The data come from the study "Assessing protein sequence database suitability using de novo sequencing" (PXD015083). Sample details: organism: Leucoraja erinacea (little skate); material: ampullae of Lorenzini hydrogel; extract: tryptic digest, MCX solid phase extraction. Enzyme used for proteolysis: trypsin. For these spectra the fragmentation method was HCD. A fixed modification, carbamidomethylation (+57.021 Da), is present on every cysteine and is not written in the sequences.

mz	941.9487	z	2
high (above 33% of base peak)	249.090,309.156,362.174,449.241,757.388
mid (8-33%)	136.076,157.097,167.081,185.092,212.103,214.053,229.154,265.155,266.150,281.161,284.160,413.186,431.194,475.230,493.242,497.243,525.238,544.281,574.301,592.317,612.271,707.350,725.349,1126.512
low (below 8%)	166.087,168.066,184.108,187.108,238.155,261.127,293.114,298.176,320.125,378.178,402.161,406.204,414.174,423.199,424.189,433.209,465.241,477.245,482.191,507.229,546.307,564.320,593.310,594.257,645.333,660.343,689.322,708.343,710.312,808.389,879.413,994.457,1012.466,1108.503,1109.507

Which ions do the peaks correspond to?
- 166.087: y(1)+
- 265.155: y(2)+
- 449.241: y(4)+
- 757.388: y(7)+
- 249.090: b(2)+
- 362.174: b(3)+
- 525.238: b(4)+
- 612.271: b(5)+
- 725.349: b(6)+
- 1012.466: b(9)+
- 1126.512: b(10)+
- 185.092: b(2)-CH4SO+
- 298.176: b(3)-CH4SO+
- 507.229: b(4)-H2O+
- 594.257: b(5)-H2O+
- 707.350: b(6)-H2O+
- 808.389: b(7)-H2O+
- 994.457: b(9)-H2O+
- 1108.503: b(10)-H2O+
- 497.243: a(4)+
- 184.108: internal-NP-CO
- 187.108: internal-SV
- 212.103: internal-NP
- 261.127: internal-M[Oxidation]L
- 266.150: internal-PSV-H2O
- 284.160: internal-PSV
- 309.156: internal-NPP
- 402.161: internal-TADN
- 423.199: internal-NPPN
- 424.189: internal-M[Oxidation]LY
- 493.242: internal-PPNPS
- 136.076: imm(Y)
- 1109.507: b(10)-H2O+ isotope

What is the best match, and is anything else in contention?
TM[Oxidation]LYSITADNPPNPSVF
Certainty: 99%

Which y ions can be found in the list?
y1, y2, y4 and y7.

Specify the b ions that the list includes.
b2, b3, b4, b5, b6, b9 and b10.